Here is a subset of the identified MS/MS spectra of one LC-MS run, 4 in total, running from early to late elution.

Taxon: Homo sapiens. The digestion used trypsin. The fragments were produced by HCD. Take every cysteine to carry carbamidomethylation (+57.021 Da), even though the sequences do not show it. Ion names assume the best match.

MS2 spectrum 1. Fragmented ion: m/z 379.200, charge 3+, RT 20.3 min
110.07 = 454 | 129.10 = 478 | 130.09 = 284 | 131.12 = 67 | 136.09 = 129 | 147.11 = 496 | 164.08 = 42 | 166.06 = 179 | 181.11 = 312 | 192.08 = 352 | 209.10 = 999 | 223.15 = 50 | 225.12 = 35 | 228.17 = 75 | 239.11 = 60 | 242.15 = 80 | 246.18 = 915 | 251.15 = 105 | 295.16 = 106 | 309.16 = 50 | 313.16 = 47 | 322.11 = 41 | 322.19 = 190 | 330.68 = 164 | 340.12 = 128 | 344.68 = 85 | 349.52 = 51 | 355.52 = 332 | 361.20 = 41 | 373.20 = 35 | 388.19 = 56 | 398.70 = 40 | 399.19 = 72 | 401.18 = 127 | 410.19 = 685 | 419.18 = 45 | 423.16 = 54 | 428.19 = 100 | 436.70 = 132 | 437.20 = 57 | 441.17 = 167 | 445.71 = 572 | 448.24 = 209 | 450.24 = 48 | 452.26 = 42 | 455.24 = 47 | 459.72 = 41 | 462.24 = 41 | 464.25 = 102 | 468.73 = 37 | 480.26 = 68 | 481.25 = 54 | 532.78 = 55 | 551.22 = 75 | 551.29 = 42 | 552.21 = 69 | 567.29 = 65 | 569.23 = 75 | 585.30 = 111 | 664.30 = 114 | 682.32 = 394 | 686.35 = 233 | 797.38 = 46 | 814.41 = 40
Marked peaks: [(147.11, "y1 +K"), (246.18, "y2 +V"), (181.11, "y3++ +D"), (448.24, "y4 +S"), (585.30, "y5 +H"), (686.35, "y6 +T"), (814.41, "y7 +Q"), (464.25, "y8++ +L"), (532.78, "y9++ +H"), (355.52, "y9+++"), (209.10, "b2 +AH"), (322.19, "b3 +L"), (450.24, "b4 +Q"), (551.29, "b5 +T"), (344.68, "b6++ +H"), (388.19, "b7++ +S"), (445.71, "b8++ +D"), (129.10, "y1-H2O"), (130.09, "y1-NH3"), (228.17, "y2-H2O"), (567.29, "y5-H2O"), (797.38, "y7-NH3"), (398.70, "y7-H2O++"), (399.19, "y7-NH3++"), (455.24, "y8-H2O++"), (436.70, "b8-H2O++"), (437.20, "b8-NH3++"), (373.20, "prec-H2O+++"), (223.15, "int. HL-CO"), (239.11, "int. TH"), (242.15, "int. LQ"), (251.15, "int. HL"), (322.11, "int. HSD-H2O"), (340.12, "int. HSD"), (441.17, "int. THSD"), (480.26, "int. HLQT"), (110.07, "imm H")]
Interpretation: AHLQTHSDVK - 0.99

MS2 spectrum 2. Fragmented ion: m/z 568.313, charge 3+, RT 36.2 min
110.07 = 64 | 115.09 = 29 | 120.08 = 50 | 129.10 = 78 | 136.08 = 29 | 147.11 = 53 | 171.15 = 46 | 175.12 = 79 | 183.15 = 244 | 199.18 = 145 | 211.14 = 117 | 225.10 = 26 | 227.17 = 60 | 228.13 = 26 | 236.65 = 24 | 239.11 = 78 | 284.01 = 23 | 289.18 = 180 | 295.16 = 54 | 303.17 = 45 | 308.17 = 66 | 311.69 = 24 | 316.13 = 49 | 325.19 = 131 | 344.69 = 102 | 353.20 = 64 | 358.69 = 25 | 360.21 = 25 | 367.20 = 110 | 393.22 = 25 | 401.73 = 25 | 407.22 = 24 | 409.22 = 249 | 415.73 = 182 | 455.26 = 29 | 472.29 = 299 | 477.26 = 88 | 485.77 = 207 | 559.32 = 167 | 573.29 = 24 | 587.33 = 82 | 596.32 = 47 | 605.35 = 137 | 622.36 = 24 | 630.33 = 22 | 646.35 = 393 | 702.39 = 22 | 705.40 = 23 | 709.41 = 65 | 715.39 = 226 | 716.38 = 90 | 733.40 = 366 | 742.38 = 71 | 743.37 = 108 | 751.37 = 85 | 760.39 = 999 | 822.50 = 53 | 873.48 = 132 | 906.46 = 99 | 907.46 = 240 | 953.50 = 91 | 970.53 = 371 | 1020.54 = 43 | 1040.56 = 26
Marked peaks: [(175.12, "y1 +R"), (472.29, "y4 +PSL"), (236.65, "y4++"), (559.32, "y5 +S"), (646.35, "y6 +S"), (760.39, "y7 +N"), (873.48, "y8 +L"), (970.53, "y9 +P"), (485.77, "y9++"), (308.17, "b3 +GLH"), (409.22, "b4 +T"), (605.35, "b6 +PV"), (303.17, "b6++"), (733.40, "b7 +Q"), (367.20, "b7++"), (415.73, "b8++ +P"), (455.26, "y4-NH3"), (228.13, "y4-NH3++"), (742.38, "y7-H2O"), (743.37, "y7-NH3"), (953.50, "y9-NH3"), (477.26, "y9-NH3++"), (587.33, "b6-H2O"), (715.39, "b7-H2O"), (358.69, "b7-NH3++"), (1040.56, "b10-NH3"), (183.15, "int. PL-CO"), (211.14, "int. PL"), (239.11, "int. HT"), (325.19, "int. PVQ"), (110.07, "imm H")]
Interpretation: GLHTPVQPLNSSPSLR - 0.99

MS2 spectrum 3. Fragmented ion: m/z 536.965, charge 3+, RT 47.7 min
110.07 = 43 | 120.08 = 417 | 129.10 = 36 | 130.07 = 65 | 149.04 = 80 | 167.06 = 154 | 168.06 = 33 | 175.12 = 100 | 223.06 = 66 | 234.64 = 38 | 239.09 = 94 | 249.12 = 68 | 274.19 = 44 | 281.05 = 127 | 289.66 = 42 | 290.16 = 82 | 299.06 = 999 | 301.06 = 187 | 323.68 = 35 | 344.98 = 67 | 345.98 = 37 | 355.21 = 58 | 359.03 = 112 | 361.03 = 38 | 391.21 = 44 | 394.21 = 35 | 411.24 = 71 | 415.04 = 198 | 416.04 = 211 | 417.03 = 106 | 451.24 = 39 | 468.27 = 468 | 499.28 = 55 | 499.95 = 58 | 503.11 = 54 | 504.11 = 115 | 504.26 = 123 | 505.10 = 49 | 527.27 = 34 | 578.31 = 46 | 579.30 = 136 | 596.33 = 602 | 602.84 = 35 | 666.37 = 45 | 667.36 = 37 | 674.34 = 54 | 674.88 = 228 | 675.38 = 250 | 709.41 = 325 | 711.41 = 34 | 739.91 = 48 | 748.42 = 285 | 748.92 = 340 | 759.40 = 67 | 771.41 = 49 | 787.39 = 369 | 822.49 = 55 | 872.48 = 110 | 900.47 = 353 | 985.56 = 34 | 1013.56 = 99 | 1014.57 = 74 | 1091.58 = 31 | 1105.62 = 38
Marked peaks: [(175.12, "y1 +R"), (274.19, "y2 +V"), (411.24, "y3 +H"), (468.27, "y4 +G"), (234.64, "y4++"), (596.33, "y5 +Q"), (709.41, "y6 +L"), (355.21, "y6++"), (822.49, "y7 +L"), (1105.62, "y9 +PW"), (674.88, "y11++ +SR"), (748.42, "y12++ +F"), (499.28, "y12+++"), (504.26, "b4"), (787.39, "b6 +PW"), (900.47, "b7 +L"), (1013.56, "b8 +L"), (451.24, "y4-NH3"), (579.30, "y5-NH3"), (290.16, "y5-NH3++"), (666.37, "y11-NH3++"), (739.91, "y12-NH3++"), (759.40, "a6"), (872.48, "a7"), (985.56, "a8"), (391.21, "int. FSR"), (527.27, "int. SRPW"), (110.07, "imm H"), (120.08, "imm F"), (675.38, "y11++ isotope"), (748.92, "y12++ isotope")]
Interpretation: (ac)-AFSRPWLLQGHVR - 0.99

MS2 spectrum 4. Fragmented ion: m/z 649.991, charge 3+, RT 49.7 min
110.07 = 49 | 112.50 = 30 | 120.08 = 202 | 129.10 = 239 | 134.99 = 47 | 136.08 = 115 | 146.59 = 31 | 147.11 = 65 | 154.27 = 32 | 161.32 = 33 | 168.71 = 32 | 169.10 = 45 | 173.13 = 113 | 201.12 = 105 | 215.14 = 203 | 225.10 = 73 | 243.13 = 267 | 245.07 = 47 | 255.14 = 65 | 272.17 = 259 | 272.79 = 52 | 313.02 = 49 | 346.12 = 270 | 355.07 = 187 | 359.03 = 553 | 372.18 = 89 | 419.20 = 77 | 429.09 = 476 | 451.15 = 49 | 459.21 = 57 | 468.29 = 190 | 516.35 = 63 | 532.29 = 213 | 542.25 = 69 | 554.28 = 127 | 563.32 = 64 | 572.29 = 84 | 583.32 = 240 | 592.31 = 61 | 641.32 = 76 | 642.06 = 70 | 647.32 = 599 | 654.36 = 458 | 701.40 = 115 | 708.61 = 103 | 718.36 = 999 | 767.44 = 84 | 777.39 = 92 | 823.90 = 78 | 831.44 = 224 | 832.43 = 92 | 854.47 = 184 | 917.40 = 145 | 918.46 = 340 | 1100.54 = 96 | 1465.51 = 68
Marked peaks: [(272.17, "y2 +PR"), (419.20, "y3 +M(ox)"), (532.29, "y4 +L"), (647.32, "y5 +D"), (718.36, "y6 +A"), (831.44, "y7 +L"), (918.46, "y8 +S"), (243.13, "b2 +IE"), (372.18, "b3 +E"), (459.21, "b4 +S"), (572.29, "b5 +I"), (917.40, "b8 +TED"), (255.14, "y2-NH3"), (468.29, "y4-CH4SO"), (583.32, "y5-CH4SO"), (654.36, "y6-CH4SO"), (767.44, "y7-CH4SO"), (854.47, "y8-CH4SO"), (554.28, "b5-H2O"), (215.14, "a2"), (173.13, "int. SI-CO"), (201.12, "int. SI"), (245.07, "int. ED"), (346.12, "int. EES")]
Interpretation: IEESITEDLSLADLM(ox)PR - 0.99